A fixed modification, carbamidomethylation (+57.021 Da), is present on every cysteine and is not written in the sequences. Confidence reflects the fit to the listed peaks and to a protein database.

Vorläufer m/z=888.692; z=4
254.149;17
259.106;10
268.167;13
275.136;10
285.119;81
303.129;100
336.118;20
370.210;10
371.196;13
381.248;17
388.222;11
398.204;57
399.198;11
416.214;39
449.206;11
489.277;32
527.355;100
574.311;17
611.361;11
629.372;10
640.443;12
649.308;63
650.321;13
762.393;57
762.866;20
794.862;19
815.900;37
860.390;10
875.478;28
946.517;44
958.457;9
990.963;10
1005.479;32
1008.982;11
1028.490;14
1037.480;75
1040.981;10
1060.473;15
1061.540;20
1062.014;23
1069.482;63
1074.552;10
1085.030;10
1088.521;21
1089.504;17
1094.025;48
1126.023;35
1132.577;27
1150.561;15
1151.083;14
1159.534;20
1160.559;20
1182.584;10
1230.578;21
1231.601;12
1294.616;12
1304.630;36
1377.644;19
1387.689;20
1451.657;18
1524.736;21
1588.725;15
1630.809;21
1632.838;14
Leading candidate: no confident match
Precursor neutral mass: 3550.739 Da

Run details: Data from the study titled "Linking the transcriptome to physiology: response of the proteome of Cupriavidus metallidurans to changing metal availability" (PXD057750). In terms of species, the sample is from Cupriavidus metallidurans CH34. Protein cleavage by trypsin. Instrument used: Orbitrap Exploris 480. Fragmentation used: HCD.